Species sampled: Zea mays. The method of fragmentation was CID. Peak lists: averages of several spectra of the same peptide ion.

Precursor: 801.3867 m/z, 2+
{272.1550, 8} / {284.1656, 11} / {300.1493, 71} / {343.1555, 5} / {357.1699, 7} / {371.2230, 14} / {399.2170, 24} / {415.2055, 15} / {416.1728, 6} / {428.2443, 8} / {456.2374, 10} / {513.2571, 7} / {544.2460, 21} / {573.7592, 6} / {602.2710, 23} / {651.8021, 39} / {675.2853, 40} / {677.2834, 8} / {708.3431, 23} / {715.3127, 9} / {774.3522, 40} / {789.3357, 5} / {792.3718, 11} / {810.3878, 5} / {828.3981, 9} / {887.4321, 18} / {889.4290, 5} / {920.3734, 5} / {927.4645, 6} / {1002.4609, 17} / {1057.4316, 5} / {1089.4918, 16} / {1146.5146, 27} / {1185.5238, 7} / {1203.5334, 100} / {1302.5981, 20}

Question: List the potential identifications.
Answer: GELVGGSDIVMEMHK
Confidence: 99%

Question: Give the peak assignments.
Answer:
1203.5334 → y11
300.1493 → b3
774.3522 → y6
675.2853 → y5
651.8021 → y12(2+)
1146.5146 → y10
399.2170 → b4
708.3431 → y13(2+)
602.2710 → y11(2+)
544.2460 → y4
1302.5981 → y12
887.4321 → y7
1002.4609 → y8
1089.4918 → y9
415.2055 → y3
371.2230 → a4
284.1656 → y2
792.3718 → p-18(2+)
456.2374 → b5
828.3981 → b9
715.3127 → b8
428.2443 → a5
272.1550 → a3
513.2571 → b6
1185.5238 → y11-18
927.4645 → b10
573.7592 → y10(2+)
810.3878 → b9-18

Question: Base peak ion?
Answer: It is y11 at m/z 1203.5334: the last 11 residues (GGSDIVMEMHK), charge 1+.